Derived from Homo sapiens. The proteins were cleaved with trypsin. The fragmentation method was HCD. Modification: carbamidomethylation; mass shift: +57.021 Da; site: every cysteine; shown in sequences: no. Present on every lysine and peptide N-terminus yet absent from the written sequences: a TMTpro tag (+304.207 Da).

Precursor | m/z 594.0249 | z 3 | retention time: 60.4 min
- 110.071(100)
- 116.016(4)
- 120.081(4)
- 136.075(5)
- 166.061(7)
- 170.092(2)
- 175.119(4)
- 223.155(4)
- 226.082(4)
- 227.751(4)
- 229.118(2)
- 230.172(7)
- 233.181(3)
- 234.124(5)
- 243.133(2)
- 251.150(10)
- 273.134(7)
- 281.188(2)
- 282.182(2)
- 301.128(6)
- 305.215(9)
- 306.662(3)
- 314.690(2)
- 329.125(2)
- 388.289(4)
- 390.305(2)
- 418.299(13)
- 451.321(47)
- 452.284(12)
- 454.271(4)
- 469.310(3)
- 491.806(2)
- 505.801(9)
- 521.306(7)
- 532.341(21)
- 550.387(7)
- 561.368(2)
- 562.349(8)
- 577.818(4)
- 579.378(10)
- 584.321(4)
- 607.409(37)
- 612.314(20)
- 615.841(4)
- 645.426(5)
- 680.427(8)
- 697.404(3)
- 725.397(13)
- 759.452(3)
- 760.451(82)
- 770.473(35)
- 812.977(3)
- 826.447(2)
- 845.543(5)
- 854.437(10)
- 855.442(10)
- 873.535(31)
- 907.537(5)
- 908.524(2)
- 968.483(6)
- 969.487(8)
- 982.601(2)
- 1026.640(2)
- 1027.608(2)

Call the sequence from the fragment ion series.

Precursor m/z 594.0249, charge 3+, neutral mass 1779.053 Da.

The y series goes from the C-terminus, and its starting value is water plus a proton (19.018):
y1 451.321: +432.303 = K(+304.21)
y2 550.387: +99.066 = V
y3 607.409: +57.022 = G
y4 770.473: +163.064 = Y
y5 907.537: +137.064 = H
Subtracting the last y ion from MH+: 872.52 = an open gap

We read the b series from the N-terminus, starting from a proton (1.007):
b1 418.299: +417.292 = L/I with the terminal +304.21
b2 532.341: +114.042 = N
b3 645.426: +113.085 = L/I
b4 760.451: +115.025 = D
b5 873.535: +113.084 = L/I

Assigned peptide INIDIHYGVK, theoretical mass 1779.054 Da. The masses do not tell L from I, so that choice is not read from the ladders.

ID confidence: 99%
Assigned peaks:
110.071,H immonium
136.075,Y immonium
223.155,int. IH-CO
229.118,int. ID
251.150,int. IH
273.134,int. HY-CO
301.128,int. HY
305.215,cleaved tag
390.305,a1+
418.299,b1+
451.321,y1+
454.271,y5++
505.801,b6++
532.341,b2+
550.387,y2+
607.409,y3+
615.841,b8++
645.426,b3+
760.451,b4+
770.473,y4+
845.543,a5+
873.535,b5+
907.537,y5+